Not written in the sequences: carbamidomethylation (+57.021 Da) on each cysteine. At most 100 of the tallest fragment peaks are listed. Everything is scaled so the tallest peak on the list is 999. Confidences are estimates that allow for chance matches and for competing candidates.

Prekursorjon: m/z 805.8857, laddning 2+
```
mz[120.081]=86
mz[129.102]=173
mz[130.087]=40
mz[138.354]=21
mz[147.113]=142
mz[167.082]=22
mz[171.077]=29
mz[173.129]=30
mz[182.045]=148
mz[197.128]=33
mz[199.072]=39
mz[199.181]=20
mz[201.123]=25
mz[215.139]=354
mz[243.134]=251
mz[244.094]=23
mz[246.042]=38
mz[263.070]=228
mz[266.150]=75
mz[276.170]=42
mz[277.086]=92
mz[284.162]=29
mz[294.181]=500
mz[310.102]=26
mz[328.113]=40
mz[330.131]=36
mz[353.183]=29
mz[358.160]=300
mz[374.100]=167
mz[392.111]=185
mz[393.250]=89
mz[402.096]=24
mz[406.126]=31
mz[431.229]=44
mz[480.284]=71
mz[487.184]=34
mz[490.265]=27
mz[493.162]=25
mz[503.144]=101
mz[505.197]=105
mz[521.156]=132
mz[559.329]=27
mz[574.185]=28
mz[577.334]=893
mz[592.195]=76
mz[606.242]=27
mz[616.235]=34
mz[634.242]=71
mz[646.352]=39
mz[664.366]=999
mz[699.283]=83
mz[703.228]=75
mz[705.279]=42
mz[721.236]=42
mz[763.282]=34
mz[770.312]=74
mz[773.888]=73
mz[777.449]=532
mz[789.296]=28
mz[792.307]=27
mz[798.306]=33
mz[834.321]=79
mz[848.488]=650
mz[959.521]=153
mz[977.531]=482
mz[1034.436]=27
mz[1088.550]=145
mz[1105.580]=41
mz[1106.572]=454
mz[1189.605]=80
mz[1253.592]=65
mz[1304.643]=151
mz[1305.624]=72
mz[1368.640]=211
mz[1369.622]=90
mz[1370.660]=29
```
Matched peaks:
y1: 147.113
y2: 294.181
y3: 393.250
y4: 480.284
y5: 577.334
y6: 664.366
y7: 777.449
y8: 848.488
y9: 977.531
y10: 1106.572
y12: 1368.640
b2: 243.134
b3: 358.160
b4: 505.197
b5: 634.242
b6: 763.282
b7: 834.321
b9: 1034.436
y1-H2O: 129.102
y1-NH3: 130.087
y2-H2O: 276.170
y5-H2O: 559.329
y6-H2O: 646.352
y9-H2O: 959.521
y11-CH4SO: 1189.605
y12-CH4SO: 1304.643
b4-H2O: 487.184
b5-H2O: 616.235
b6-CH4SO: 699.283
b12-CH4SO: 1253.592
a2: 215.139
a5: 606.242
prec-CH4SO(2+): 773.888
int(LS-CO): 173.129
int(LS): 201.123
int(DM[Oxidation]): 263.070
int(PSV-H2O): 266.150
int(M[Oxidation]E): 277.086
int(PSV): 284.162
int(EQ[Deamidated]A): 330.131
int(EDM[Oxidation]-H2O): 374.100
int(EDM[Oxidation]): 392.111
int(M[Oxidation]EQ[Deamidated]): 406.126
int(PSVF): 431.229
int(EDM[Oxidation]E): 521.156
F immonium: 120.081
Leading candidate: LEDM[Oxidation]EQ[Deamidated]ALSPSVFK
Estimated confidence: almost certain, 99%
Monoisotopic mass: 1609.7545 Da; Precursor error: +1.4 ppm; Protein: Plasma protease C1 inhibitor (SERPING1, P05155); Residues: 367-380; Species: Homo sapiens; Order taken from the database: L1-E2

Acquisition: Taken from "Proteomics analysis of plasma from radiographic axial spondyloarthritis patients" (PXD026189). Sample from Homo sapiens. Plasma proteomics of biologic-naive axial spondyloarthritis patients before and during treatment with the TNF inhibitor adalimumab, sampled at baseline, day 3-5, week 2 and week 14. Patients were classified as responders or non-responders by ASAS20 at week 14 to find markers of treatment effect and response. The sample: material: depleted plasma; treatment: adalimumab; clinical group: axial spondyloarthritis, responder. Cleavage enzyme: trypsin. Instrument of acquisition: Q Exactive HF.